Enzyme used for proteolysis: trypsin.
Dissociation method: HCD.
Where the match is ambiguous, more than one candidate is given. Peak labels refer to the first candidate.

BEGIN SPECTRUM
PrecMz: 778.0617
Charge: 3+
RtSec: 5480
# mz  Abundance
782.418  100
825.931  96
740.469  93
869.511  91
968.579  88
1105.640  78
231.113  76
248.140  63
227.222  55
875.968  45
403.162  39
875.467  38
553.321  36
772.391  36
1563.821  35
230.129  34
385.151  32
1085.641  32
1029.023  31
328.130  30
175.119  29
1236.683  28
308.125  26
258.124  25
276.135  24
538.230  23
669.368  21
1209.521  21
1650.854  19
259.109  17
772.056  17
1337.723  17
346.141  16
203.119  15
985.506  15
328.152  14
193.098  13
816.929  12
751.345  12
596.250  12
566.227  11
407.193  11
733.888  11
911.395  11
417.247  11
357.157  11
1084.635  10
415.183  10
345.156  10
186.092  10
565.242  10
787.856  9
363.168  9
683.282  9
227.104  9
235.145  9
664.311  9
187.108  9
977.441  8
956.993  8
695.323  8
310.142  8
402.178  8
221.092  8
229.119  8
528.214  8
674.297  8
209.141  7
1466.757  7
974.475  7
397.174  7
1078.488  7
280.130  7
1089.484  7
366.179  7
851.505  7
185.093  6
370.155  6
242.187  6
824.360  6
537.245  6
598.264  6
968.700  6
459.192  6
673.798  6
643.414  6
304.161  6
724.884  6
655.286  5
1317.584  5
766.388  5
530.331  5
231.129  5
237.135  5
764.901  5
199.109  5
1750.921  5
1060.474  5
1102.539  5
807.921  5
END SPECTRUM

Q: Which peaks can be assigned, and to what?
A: 175.119 y1 +R; 304.161 y2 +E; 417.247 y3 +L; 530.331 y4 +I; 643.414 y5 +L; 740.469 y6 +P; 869.511 y7 +E; 968.579 y8 +V; 1105.640 y9 +H; 553.321 y9(2+); 1236.683 y10 +M; 1337.723 y11 +T; 669.368 y11(2+); 1466.757 y12 +E; 733.888 y12(2+); 1563.821 y13 +P; 782.418 y13(2+); 1650.854 y14 +S; 825.931 y14(2+); 875.467 y15(2+) +V; 956.993 y16(2+) +Y; 985.506 y17(2+) +G; 1029.023 y18(2+) +S; 276.135 b2 +QF; 363.168 b3 +S; 851.505 y7-H2O; 724.884 y12-H2O(2+); 816.929 y14-H2O(2+); 258.124 b2-H2O; 259.109 b2-NH3; 345.156 b3-H2O; 346.141 b3-NH3; 402.178 b4-H2O; 403.162 b4-NH3; 565.242 b5-H2O; 566.227 b5-NH3; 664.311 b6-H2O; 751.345 b7-H2O; 977.441 b9-H2O; 1078.488 b10-H2O; 1209.521 b11-H2O; 673.798 b12-H2O(2+); 787.856 b14-H2O(2+); 248.140 a2; 772.056 p-H2O(3+); 772.391 p-NH3(3+); 185.093 internal SP; 187.108 internal VS; 193.098 internal GY-CO; 199.109 internal PE-CO; 209.141 internal HV-CO; 221.092 internal GY; 227.104 internal PE; 229.119 internal VE; 237.135 internal HV; 308.125 internal SGY; 310.142 internal PET-H2O; 328.152 internal PET; 366.179 internal HVE; 370.155 internal TMH; 407.193 internal SGYV; 415.183 internal SPET; 459.192 internal PETM; 596.250 internal PETMH; 695.323 internal PETMHV; 674.297 b12-H2O(2+) M+1; 875.968 y15(2+) M+1

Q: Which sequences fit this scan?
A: QFSGYVSPETMHVEPLILER
Confidence in the match: confident, 99%

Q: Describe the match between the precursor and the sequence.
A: From the calculated m/z, 778.0596, an error of +2.7 ppm follows.

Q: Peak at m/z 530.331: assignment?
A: m/z 530.331: y4, the last 4 residues (ILER), charge 1+.